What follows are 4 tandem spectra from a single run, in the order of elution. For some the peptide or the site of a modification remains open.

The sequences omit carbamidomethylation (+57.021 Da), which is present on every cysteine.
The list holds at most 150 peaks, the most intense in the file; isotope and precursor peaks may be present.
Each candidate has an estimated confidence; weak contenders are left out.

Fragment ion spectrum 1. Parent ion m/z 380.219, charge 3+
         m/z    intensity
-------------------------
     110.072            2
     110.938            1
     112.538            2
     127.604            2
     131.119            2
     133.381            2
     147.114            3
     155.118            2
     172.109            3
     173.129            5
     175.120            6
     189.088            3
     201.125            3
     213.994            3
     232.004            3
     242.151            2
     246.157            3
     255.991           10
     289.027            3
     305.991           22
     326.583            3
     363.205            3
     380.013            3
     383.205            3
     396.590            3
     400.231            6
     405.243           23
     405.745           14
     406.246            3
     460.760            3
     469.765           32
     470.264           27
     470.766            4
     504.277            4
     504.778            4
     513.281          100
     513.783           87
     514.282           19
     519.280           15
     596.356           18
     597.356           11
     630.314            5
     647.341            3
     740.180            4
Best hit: LSEGRPVGPAR
Chance of being right: 99%
Chemical formula: C48H83N17O15 | Share of listed intensity explained: 79% | Protein match: Carbohydrate deacetylase (YDJC, A8MPS7) | Order not fixed by the main ion series: G4-R5, P6-V7
Peak assignments:
513.281,y10^2
513.783,y10^2 M+1
469.765,y9^2
470.264,y9^2 M+1
405.243,y8^2
514.282,y10^2 M+2
596.356,y6
405.745,y8^2 M+1
597.356,y6 M+1
400.231,y4
175.120,y1
173.129,a2
470.766,y9^2 M+2
504.277,y10-H2O^2
504.778,y10-H2O^2 M+1
460.760,y9-H2O^2
406.246,y8^2 M+2
383.205,y4-NH3
201.125,b2
172.109,y3^2
246.157,y2

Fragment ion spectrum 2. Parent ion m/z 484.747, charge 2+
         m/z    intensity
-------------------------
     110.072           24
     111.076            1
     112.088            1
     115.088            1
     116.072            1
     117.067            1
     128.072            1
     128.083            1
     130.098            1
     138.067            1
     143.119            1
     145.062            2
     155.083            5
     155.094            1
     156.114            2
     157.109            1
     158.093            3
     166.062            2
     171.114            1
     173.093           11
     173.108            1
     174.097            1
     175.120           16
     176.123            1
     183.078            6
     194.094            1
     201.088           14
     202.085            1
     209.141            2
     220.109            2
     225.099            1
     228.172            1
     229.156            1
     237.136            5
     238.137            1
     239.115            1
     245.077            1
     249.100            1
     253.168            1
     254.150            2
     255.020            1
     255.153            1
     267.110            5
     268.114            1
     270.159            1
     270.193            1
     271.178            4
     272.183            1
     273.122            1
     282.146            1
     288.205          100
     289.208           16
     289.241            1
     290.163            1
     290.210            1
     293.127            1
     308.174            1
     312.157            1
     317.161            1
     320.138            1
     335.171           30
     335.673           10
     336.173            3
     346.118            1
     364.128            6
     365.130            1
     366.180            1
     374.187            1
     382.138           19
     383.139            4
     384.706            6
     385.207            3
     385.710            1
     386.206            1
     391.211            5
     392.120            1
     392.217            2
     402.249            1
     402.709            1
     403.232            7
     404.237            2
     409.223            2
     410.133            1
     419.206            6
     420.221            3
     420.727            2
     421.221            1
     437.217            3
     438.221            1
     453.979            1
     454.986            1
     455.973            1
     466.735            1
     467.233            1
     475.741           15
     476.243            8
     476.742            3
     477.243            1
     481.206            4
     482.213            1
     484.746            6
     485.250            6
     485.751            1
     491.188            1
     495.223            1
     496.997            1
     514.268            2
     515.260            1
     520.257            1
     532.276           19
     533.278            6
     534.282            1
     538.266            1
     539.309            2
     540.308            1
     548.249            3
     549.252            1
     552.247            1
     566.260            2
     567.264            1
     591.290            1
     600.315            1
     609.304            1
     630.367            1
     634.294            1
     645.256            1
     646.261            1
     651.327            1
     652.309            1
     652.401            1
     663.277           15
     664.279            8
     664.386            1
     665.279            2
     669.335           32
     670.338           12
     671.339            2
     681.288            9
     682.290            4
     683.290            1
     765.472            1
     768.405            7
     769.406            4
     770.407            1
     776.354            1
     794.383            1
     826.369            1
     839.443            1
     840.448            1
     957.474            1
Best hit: EAVHEDIR
Chance of being right: 99%
Chemical formula: C40H65N13O15 | Share of listed intensity explained: 90% | Protein match: Thymidylate kinase (DTYMK, P23919) | Order not fixed by the main ion series: none
Peak assignments:
288.205,y2
669.335,y5
335.171,y5^2
110.072,H immonium
532.276,y4
382.138,internal-HED
175.120,y1
289.208,y2 M+1
663.277,b6-H2O
475.741,prec-H2O^2
201.088,b2
670.338,y5 M+1
173.093,a2
335.673,y5^2 M+1
681.288,b6
476.243,prec-H2O^2 M+1
664.279,b6-H2O M+1
403.232,y3
768.405,y6
183.078,b2-H2O
533.278,y4 M+1
384.706,y6^2
364.128,internal-HED-H2O
419.206,b4-H2O
484.746,prec^2
485.250,prec^2 M+1
237.136,internal-VH
267.110,internal-HE
271.178,y2-NH3
481.206,internal-VHED
383.139,internal-HED M+1
682.290,b6 M+1
769.406,y6 M+1
420.221,y7^2
385.207,y6^2 M+1
158.093,y1-NH3
336.173,y5^2 M+2
437.217,b4
548.249,b5-H2O
476.742,prec-H2O^2 M+2
671.339,y5 M+2
409.223,a4
566.260,b5
514.268,y4-H2O
209.141,internal-VH-CO
404.237,y3 M+1
665.279,b6-H2O M+2
420.727,y7^2 M+1
249.100,internal-HE-H2O
482.213,internal-VHED M+1
239.115,internal-HE-CO
290.210,y2 M+2
495.223,internal-HEDI
111.076,H immonium M+1
365.130,internal-HED-H2O M+1
485.751,prec^2 M+2
534.282,y4 M+2
308.174,internal-AVH
143.119,internal-AV-CO
652.309,y5-NH3
112.088,R-NH3 immonium
386.206,y3-NH3
282.146,b3-H2O
366.180,internal-VHE
839.443,y7
683.290,b6 M+2
770.407,y6 M+2
549.252,b5-H2O M+1
438.221,b4 M+1
174.097,a2 M+1
567.264,b5 M+1
270.193,y2-H2O
385.710,y6^2 M+2
176.123,y1 M+1
538.266,a5
245.077,internal-ED
840.448,y7 M+1
268.114,internal-HE M+1
272.183,y2-NH3 M+1
171.114,internal-AV
157.109,y1-H2O
238.137,internal-VH M+1
651.327,y5-H2O
477.243,prec-H2O^2 M+3

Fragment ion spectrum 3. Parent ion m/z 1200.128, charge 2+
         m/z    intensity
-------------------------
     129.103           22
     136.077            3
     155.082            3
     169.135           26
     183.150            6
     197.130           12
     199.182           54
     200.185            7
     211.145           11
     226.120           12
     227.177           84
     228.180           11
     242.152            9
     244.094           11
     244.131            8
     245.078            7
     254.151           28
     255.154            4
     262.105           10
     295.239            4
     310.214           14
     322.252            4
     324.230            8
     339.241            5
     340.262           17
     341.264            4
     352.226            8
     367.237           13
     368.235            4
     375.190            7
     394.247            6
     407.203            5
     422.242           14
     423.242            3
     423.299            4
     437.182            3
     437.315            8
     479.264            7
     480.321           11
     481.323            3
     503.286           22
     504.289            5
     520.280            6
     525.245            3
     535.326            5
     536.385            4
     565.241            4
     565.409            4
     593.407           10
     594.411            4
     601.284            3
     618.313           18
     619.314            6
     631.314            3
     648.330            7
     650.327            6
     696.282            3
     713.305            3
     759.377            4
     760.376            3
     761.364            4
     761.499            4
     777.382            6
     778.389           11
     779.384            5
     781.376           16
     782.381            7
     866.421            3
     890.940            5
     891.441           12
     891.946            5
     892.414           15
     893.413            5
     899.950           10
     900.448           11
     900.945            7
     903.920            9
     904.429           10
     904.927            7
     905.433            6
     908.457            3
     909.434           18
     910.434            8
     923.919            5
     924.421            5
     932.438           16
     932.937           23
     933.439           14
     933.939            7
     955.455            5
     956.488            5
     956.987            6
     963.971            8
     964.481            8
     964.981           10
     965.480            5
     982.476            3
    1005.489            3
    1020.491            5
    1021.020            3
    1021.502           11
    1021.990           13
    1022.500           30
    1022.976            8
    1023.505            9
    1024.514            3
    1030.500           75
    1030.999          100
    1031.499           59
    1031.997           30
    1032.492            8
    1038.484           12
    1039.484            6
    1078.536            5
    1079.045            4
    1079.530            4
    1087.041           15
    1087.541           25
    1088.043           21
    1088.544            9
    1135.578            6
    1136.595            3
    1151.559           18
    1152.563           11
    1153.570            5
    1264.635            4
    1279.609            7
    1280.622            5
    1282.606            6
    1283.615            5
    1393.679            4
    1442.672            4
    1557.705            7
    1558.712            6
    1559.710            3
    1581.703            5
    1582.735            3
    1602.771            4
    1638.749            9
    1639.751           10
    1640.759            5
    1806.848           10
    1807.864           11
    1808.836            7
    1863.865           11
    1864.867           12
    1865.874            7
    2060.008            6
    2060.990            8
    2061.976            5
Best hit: LILPVGPAGGNQMLEQYDKLQD
Chance of being right: 99%
Chemical formula: C106H171N27O34S | Share of listed intensity explained: 77% | Protein match: Protein-L-isoaspartate(D-aspartate) O-methyltransferase (PCMT1, P22061) | Order not fixed by the main ion series: P7-A8, G9-Q12, Q21-D22
Peak assignments:
1030.999,y19^2 M+1
227.177,b2
1030.500,y19^2
1031.499,y19^2 M+2
199.182,a2
1031.997,y19^2 M+3
1022.500,y19-NH3^2 M+1
254.151,internal-PVG
169.135,internal-PV-CO
1087.541,y20^2 M+1
932.937,y17^2 M+1
503.286,y4
1088.043,y20^2 M+2
909.434,y7
618.313,y5
1151.559,y9
340.262,b3
932.438,y17^2
781.376,y6
1087.041,y20^2
892.414,y7-NH3
933.439,y17^2 M+2
422.242,internal-PVGPA
310.214,internal-LPV
1021.990,y19-NH3^2
367.237,internal-LPVG
1038.484,y8
1864.867,y17 M+1
197.130,internal-PV
226.120,internal-GPA
1152.563,y9 M+1
244.094,y2-H2O
1807.864,y16 M+1
211.145,internal-LP
1863.865,y17
1021.502,y19-H2O^2
228.180,b2 M+1
262.105,y2
904.429,y16^2 M+1
593.407,b6
1806.848,y16
1639.751,y14 M+1
242.152,internal-LQ
1638.749,y14
1088.544,y20^2 M+3
903.920,y16^2
437.315,b4
910.434,y7 M+1
324.230,internal-ILP
244.131,internal-DK
375.190,y3
782.381,y6 M+1
245.078,y2-NH3
904.927,y16^2 M+2
200.185,a2 M+1
1865.874,y17 M+2
479.264,internal-PVGPAG
933.939,y17^2 M+3
905.433,y16^2 M+3
2060.008,y19
619.314,y5 M+1
1039.484,y8 M+1
183.150,internal-LP-CO
1282.606,y10
520.280,internal-YDKL
893.413,y7-NH3 M+1
504.289,y4 M+1
1640.759,y14 M+2
1153.570,y9 M+2
924.421,y17-NH3^2 M+1
923.919,y17-NH3^2
1283.615,y10 M+1
1078.536,y20-NH3^2
423.299,internal-ILPV
1079.045,y20-NH3^2 M+1
322.252,b3-H2O
594.411,b6 M+1
341.264,b3 M+1
761.499,b8
536.385,b5
565.409,a6
255.154,internal-PVG M+1
155.082,internal-GP
136.077,Y immonium
601.284,y5-NH3
525.245,internal-PAGGNQ
423.242,internal-PVGPA M+1

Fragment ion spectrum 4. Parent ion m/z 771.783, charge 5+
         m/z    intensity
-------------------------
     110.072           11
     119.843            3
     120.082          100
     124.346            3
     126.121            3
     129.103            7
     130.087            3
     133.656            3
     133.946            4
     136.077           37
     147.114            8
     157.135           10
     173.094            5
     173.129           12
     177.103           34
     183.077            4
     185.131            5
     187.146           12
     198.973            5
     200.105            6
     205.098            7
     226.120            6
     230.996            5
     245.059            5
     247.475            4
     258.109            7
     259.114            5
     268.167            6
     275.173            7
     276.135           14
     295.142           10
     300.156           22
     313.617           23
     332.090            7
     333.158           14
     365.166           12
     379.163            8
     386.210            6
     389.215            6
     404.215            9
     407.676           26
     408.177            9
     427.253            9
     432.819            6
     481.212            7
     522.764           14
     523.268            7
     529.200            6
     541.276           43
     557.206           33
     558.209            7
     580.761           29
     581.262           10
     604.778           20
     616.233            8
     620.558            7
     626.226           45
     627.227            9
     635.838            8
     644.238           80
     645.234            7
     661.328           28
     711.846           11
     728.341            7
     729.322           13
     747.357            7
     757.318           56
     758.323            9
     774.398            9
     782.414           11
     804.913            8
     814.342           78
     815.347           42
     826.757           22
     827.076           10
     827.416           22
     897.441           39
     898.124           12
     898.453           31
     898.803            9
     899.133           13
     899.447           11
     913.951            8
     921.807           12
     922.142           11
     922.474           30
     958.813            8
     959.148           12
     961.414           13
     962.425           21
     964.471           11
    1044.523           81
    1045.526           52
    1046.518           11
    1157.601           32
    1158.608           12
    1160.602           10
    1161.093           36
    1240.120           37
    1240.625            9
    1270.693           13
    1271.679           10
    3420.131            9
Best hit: MDSPQ[+0.9840]SIGFQATISAPHMHAYALELLFDQLHEGAK
Chance of being right: 40%
Lower-ranked matches: MDSPQSIGFQ[+0.9840]ATISAPHMHAYALELLFDQLHEGAK (40%); MDSPQSIGFQATISAPHMHAYALELLFDQLHEGAK with an M+1 precursor (5%)
Protein match: Protein-L-isoaspartate(D-aspartate) O-methyltransferase (PCMT1, P22061)
Peak assignments, taking the likeliest candidate:
120.082,F immonium
1044.523,y9
1045.526,y9 M+1
541.276,y5
897.441,y8
136.077,Y immonium
1157.601,y10
898.453,y24^3 M+1
922.474,y25^3 M+2
826.757,y22^3
333.158,internal-GFQ
522.764,y9^2
1270.693,y11
898.124,y24^3
921.807,y25^3
1158.608,y10 M+1
922.142,y25^3 M+1
110.072,H immonium
782.414,y7
964.471,y26^3
1160.602,y20^2
404.215,y4
635.838,y11^2
147.114,y1
129.103,y1-H2O
523.268,y9^2 M+1
275.173,y3
258.109,internal-EGA
386.210,y4-H2O
130.087,y1-NH3

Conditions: This one is from Homo sapiens. Fragmented using HCD.